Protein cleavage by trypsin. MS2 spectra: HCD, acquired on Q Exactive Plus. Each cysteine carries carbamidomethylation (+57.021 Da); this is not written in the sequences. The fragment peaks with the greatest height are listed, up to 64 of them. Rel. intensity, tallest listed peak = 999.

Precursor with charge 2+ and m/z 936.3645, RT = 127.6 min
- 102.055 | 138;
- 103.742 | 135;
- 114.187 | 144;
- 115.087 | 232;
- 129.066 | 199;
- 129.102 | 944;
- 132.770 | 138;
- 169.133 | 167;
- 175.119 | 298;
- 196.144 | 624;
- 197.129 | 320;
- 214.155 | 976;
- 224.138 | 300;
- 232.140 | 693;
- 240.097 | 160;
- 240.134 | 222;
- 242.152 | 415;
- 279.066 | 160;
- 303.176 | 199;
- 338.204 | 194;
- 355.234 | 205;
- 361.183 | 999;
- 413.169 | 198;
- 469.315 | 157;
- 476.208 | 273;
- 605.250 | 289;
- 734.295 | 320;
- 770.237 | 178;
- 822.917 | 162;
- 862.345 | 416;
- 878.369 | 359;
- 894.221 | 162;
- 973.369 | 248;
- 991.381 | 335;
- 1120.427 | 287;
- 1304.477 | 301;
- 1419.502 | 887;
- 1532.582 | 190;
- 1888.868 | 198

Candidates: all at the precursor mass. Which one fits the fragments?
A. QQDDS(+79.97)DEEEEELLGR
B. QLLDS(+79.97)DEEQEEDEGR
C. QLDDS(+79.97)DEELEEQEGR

Final answer: B, QLLDS(+79.97)DEEQEEDEGR. Tally of matched b and y ions: 2 for A, 11 for B and 4 for C.

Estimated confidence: 0.99
Assignments:
361.183 → y3
214.155 → a2
1419.502 → y12-H3PO4
232.140 → y2
862.345 → y7
242.152 → b2
991.381 → y8
734.295 → y6
1304.477 → y11-H3PO4
224.138 → b2-H2O
175.119 → y1
605.250 → y5
1120.427 → y9
476.208 → y4
973.369 → y8-H2O
355.234 → b3
338.204 → b3-NH3
1532.582 → y13-H3PO4
102.055 → imm. E